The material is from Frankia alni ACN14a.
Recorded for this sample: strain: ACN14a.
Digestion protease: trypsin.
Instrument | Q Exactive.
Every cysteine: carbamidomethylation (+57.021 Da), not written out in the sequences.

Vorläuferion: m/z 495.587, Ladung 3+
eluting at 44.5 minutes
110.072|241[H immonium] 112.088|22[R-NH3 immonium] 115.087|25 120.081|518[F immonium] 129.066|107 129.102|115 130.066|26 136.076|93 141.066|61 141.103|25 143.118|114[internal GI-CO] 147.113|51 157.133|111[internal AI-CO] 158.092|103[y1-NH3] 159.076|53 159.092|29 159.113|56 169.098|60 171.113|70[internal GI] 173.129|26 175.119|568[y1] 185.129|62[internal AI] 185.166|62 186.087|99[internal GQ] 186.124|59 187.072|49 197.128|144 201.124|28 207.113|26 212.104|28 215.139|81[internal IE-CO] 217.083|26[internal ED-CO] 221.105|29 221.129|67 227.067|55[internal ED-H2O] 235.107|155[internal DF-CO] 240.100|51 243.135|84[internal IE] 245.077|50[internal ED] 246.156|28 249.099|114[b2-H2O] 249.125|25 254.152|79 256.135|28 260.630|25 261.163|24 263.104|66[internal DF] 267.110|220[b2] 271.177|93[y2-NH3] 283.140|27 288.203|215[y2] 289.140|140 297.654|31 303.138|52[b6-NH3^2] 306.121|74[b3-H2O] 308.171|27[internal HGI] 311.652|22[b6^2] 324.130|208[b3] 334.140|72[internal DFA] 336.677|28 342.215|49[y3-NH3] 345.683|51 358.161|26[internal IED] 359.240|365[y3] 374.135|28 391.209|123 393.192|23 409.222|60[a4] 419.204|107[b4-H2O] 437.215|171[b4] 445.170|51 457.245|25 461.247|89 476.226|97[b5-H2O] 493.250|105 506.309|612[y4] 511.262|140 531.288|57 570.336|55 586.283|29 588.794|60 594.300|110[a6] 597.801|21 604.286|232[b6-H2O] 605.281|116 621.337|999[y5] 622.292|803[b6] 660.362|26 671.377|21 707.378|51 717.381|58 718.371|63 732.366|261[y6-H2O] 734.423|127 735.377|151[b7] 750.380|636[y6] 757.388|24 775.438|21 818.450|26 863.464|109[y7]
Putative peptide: EHGIGQIEDFAIR
Match probability: 0.99
Mods: none | Molecular formula: C65H101N19O21 | Matched intensity: 73% | Bonds covered: 10 of 12 | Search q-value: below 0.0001 | Stretches of unproven order: E1-H2, G5-Q6